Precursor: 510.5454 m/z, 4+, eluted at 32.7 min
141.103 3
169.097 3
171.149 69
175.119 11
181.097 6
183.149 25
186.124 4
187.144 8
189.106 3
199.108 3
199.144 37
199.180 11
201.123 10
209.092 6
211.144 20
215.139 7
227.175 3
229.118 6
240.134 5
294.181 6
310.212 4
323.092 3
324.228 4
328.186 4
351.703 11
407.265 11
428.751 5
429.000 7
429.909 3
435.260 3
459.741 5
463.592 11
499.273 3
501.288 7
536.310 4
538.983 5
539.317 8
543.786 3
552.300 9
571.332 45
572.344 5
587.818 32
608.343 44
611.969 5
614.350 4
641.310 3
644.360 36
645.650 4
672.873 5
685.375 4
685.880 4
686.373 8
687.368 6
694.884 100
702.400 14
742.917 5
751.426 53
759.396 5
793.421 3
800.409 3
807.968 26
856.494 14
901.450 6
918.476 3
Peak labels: 175.12 -> y1 +R, 702.40 -> y6, 351.70 -> y6^2, 918.48 -> y8 +TD, 459.74 -> y8^2, 552.30 -> y9^2 +K[Carbamidomethyl], 587.82 -> y10^2 +A, 644.36 -> y11^2 +L, 429.91 -> y11^3, 694.88 -> y12^2 +T, 463.59 -> y12^3, 751.43 -> y13^2 +I, 501.29 -> y13^3, 807.97 -> y14^2 +L, 538.98 -> y14^3, 856.49 -> y15^2 +P, 571.33 -> y15^3, 428.75 -> y15^4, 614.35 -> y16^3 +E, 199.14 -> b2 +VV, 328.19 -> b3 +E, 499.27 -> y4-NH3, 685.38 -> y6-NH3, 901.45 -> y8-NH3, 543.79 -> y9-NH3^2, 685.88 -> y12-H2O^2, 686.37 -> y12-NH3^2, 742.92 -> y13-NH3^2, 171.15 -> a2, 183.15 -> internal PL-CO, 187.14 -> internal IT-CO, 199.18 -> internal LI-CO, 201.12 -> internal VE-CO, 211.14 -> internal PL, 215.14 -> internal IT, 227.18 -> internal LI, 229.12 -> internal VE, 324.23 -> internal PLI, 429.00 -> y15^4 isotope, 539.32 -> y14^3 isotope
Candidates, best first: {"VVEPLITLAK[Carbamidomethyl]TDSVANRR": "90%"}
Molecular formula: C88H155N27O28 | Calculated monoisotopic mass: 2038.1535 Da | Share of listed intensity explained: 82% | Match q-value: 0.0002 | Measured neutral mass: 2038.152 Da | Residues whose order the peaks leave open: T11-D12, S13-R17

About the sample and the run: Recorded for this sample: method: data-dependent acquisition. Digestion: trypsin. Fragmentation = HCD.